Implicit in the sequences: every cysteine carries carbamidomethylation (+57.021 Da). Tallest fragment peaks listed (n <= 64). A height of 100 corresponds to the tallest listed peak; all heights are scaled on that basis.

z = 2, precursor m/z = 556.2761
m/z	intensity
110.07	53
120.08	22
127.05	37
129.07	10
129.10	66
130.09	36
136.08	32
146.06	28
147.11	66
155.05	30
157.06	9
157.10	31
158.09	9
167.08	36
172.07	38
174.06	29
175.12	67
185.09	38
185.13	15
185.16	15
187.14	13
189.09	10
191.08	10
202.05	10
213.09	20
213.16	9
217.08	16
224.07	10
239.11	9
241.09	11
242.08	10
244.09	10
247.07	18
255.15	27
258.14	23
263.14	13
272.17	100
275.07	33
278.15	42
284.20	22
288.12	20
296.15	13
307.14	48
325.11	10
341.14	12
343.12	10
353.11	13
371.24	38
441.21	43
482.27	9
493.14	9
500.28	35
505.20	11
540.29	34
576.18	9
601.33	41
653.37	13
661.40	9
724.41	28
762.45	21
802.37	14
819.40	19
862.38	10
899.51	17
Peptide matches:
* GNSEAIVYMK - firm
Elemental formula: C48H78N12O16S
Theoretical neutral mass: 1110.5379 Da
Mass error: -0.3 ppm
Bond coverage: 7 of 9
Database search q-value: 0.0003
Observed mass: 1110.538 Da
Residues the ladder does not order: G1-N2, S3-E4
Peaks accounted for:
* 147.11 = y1 +K
* 278.15 = y2 +M
* 441.21 = y3 +Y
* 540.29 = y4 +V
* 653.37 = y5 +I
* 724.41 = y6 +A
* 172.07 = b2 +GN
* 129.10 = y1-H2O
* 130.09 = y1-NH3
* 155.05 = b2-NH3
* 241.09 = b3-H2O
* 242.08 = b3-NH3
* 284.20 = internal AIV
* 288.12 = internal SEA
* 136.08 = Y immonium

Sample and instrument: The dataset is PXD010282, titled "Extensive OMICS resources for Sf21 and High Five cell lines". The study's record names Spodoptera frugiperda and Trichoplusia ni. Conditions of this sample: strain: Sf21; material: cells; extract: tryptic peptides, high pH reversed-phase prefractionated; method: MaxQuant Andromeda peak list, HCD FTMS. Proteolysis was carried out with trypsin. Peaks come from MaxQuant's processed lists, in which most multiply charged fragments are given as 1+.